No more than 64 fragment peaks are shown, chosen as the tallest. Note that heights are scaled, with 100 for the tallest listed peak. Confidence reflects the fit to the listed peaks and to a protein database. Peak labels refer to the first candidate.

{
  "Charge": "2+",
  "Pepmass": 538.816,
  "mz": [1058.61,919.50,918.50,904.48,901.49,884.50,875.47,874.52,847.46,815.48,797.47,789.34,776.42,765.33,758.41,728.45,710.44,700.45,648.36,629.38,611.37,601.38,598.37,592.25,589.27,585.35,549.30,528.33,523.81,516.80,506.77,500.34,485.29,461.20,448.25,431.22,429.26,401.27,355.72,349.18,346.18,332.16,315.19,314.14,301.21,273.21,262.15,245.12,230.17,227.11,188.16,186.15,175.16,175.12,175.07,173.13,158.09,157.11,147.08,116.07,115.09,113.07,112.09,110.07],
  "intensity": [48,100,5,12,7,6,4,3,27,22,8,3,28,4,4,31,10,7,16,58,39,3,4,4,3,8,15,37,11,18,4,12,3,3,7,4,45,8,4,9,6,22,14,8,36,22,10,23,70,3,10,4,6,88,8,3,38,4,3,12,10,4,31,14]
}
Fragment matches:
175.12,y1
262.15,y2
349.18,y3
448.25,y4
549.30,y5
648.36,y6
776.42,y7
301.21,b1
429.26,b2
528.33,b3
629.38,b4
728.45,b5
815.48,b6
157.11,y1-H2O
158.09,y1-NH3
245.12,y2-NH3
332.16,y3-NH3
431.22,y4-NH3
758.41,y7-H2O
611.37,b4-H2O
710.44,b5-H2O
797.47,b6-H2O
884.50,b7-H2O
273.21,a1
401.27,a2
500.34,a3
601.38,a4
700.45,a5
147.08,internal SS-CO
175.07,internal SS
112.09,Imm-R-NH3
230.17,intact tag
Proposed sequence: [+229.1629]-AQVTVSSR 0.99
PTMs: a TMT 6/10/11-plex tag on the N-terminus; Chemical formula: C42[13C]4H82N13[15N]O15; Calculated monoisotopic mass: 1075.6189 Da; Intensity explained: 66%; From protein: Uncharacterized protein (NEMVEDRAFT_v1g198667, A7RL30); Taxon: Nematostella vectensis; Residues whose order the peaks leave open: none

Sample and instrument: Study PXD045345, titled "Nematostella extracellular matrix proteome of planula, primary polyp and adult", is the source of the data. Sample from Nematostella vectensis. The proteins were cleaved with trypsin. Which instrument? Q Exactive.